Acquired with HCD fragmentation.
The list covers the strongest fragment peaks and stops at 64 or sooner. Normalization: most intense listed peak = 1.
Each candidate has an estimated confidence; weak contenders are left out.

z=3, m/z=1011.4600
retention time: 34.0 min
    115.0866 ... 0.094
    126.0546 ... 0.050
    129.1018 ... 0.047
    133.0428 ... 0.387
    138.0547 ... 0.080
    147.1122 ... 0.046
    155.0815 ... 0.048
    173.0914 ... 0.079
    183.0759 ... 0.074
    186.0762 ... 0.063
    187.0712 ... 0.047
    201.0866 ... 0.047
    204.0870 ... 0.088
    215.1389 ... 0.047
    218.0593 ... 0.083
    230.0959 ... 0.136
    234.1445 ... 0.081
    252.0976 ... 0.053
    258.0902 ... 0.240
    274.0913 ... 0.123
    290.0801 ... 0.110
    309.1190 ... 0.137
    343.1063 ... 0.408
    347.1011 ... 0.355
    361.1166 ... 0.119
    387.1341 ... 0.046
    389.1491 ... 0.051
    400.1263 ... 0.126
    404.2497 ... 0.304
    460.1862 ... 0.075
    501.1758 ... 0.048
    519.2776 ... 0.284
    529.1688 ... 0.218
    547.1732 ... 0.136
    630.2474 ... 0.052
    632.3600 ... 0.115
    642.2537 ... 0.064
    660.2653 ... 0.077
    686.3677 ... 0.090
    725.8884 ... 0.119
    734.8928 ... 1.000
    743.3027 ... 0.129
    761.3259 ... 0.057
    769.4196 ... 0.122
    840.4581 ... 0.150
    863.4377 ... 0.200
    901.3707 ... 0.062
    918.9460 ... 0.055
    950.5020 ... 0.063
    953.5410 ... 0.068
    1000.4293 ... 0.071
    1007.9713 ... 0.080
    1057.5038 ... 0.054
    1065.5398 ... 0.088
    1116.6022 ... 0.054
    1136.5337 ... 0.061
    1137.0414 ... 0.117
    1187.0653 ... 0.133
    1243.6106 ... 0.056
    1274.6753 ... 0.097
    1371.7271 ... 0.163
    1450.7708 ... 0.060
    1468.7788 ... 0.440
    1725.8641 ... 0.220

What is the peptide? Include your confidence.
EAC[Carbamidomethyl]GELTGTVC[Carbamidomethyl]EPC[Carbamidomethyl]PPGTYIAHLN[Deamidated]GLSK
Confidence: 0.90
Alternatives: none

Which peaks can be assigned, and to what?
147.1122 -> y_1, 234.1445 -> y_2, 404.2497 -> y_4, 519.2776 -> y_5, 632.3600 -> y_6, 769.4196 -> y_7, 840.4581 -> y_8, 953.5410 -> y_9, 1116.6022 -> y_10, 1274.6753 -> y_12, 1371.7271 -> y_13, 686.3677 -> y_13^2+, 1468.7788 -> y_14, 734.8928 -> y_14^2+, 1725.8641 -> y_16, 863.4377 -> y_16^2+, 1007.9713 -> y_18^2+, 1057.5038 -> y_19^2+, 1136.5337 -> y_21^2+, 1187.0653 -> y_22^2+, 1243.6106 -> y_23^2+, 201.0866 -> b_2, 361.1166 -> b_3, 660.2653 -> b_6, 129.1018 -> y_1-H2O, 1450.7708 -> y_14-H2O, 725.8884 -> y_14-H2O^2+, 918.9460 -> y_17-H2O^2+, 183.0759 -> b_2-H2O, 343.1063 -> b_3-H2O, 400.1263 -> b_4-H2O, 529.1688 -> b_5-H2O, 642.2537 -> b_6-H2O, 743.3027 -> b_7-H2O, 901.3707 -> b_9-H2O, 173.0914 -> a_2, 155.0815 -> internal-PG, 187.0712 -> internal-GE, 215.1389 -> internal-LT, 218.0593 -> internal-C[Carbamidomethyl]G, 230.0959 -> internal-PC[Carbamidomethyl]-CO, 258.0902 -> internal-PC[Carbamidomethyl], 290.0801 -> internal-C[Carbamidomethyl]E, 347.1011 -> internal-C[Carbamidomethyl]GE, 387.1341 -> internal-C[Carbamidomethyl]EP, 389.1491 -> internal-VC[Carbamidomethyl]E, 460.1862 -> internal-C[Carbamidomethyl]GEL, 133.0428 -> imm(C(cam)), 1137.0414 -> y_21^2+ M+1

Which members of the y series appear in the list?
y1, y2, y4, y5, y6, y7, y8, y9, y10, y12, y13, y14, y16, y18, y19, y21, y22 and y23.

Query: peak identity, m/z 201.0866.
For m/z 201.0866, the assignment is b_2: the first 2 residues (EA), charge 1+.

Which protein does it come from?
Tumor necrosis factor receptor superfamily member 14 (TNFRSF14, Q92956), residues 65 to 92.